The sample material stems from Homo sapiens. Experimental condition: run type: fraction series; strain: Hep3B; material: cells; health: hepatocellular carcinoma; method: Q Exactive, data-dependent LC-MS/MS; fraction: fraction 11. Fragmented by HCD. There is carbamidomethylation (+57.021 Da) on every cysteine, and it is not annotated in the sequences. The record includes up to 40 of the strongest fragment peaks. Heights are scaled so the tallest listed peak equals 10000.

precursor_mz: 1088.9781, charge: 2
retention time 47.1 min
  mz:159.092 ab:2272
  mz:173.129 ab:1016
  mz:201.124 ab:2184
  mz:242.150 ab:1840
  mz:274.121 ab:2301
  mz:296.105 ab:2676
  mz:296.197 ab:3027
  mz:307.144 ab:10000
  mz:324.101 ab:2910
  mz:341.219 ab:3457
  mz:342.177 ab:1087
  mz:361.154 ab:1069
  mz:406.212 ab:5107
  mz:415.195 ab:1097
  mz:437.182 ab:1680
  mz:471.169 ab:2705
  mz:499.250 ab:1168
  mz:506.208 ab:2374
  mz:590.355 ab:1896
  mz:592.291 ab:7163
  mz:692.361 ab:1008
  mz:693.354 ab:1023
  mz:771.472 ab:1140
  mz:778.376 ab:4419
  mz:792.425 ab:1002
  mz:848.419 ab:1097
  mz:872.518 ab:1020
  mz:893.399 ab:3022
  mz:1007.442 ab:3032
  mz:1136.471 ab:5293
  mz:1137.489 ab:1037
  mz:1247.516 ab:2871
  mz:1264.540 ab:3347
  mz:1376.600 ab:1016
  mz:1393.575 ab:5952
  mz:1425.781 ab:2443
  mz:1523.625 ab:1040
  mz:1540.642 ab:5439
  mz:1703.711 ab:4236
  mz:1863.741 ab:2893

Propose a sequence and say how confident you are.
1. ISICYFEQENDWWVCK (firm, 99%)

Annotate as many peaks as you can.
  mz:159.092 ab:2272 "imm(W)"
  mz:173.129 ab:1016 "a2"
  mz:201.124 ab:2184 "b2"
  mz:242.150 ab:1840 "?"
  mz:274.121 ab:2301 "int. IC"
  mz:296.105 ab:2676 "int. CY-28"
  mz:296.197 ab:3027 "b3-18"
  mz:307.144 ab:10000 "y2"
  mz:324.101 ab:2910 "int. CY"
  mz:341.219 ab:3457 "?"
  mz:342.177 ab:1087 "?"
  mz:361.154 ab:1069 "int. SIC"
  mz:406.212 ab:5107 "y3"
  mz:415.195 ab:1097 "?"
  mz:437.182 ab:1680 "int. ICY"
  mz:471.169 ab:2705 "int. CYF"
  mz:499.250 ab:1168 "?"
  mz:506.208 ab:2374 "?"
  mz:590.355 ab:1896 "?"
  mz:592.291 ab:7163 "y4"
  mz:692.361 ab:1008 "?"
  mz:693.354 ab:1023 "?"
  mz:771.472 ab:1140 "?"
  mz:778.376 ab:4419 "y5"
  mz:792.425 ab:1002 "?"
  mz:848.419 ab:1097 "?"
  mz:872.518 ab:1020 "?"
  mz:893.399 ab:3022 "y6"
  mz:1007.442 ab:3032 "y7"
  mz:1136.471 ab:5293 "y8"
  mz:1137.489 ab:1037 "?"
  mz:1247.516 ab:2871 "y9-17"
  mz:1264.540 ab:3347 "y9"
  mz:1376.600 ab:1016 "?"
  mz:1393.575 ab:5952 "y10"
  mz:1425.781 ab:2443 "?"
  mz:1523.625 ab:1040 "y11-17"
  mz:1540.642 ab:5439 "y11"
  mz:1703.711 ab:4236 "y12"
  mz:1863.741 ab:2893 "y13"

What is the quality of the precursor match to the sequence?
A theoretical m/z of 1088.9770 puts the error at +1.0 ppm.

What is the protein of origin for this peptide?
Actin-related protein 2/3 complex subunit 1B (ARPC1B, O15143), residues 120 to 135.

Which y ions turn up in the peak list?
y2, y3, y4, y5, y6, y7, y8, y9, y10, y11, y12 and y13.

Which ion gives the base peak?
m/z 307.144 is assigned as y2, that is, the last 2 residues (CK), charge 1+.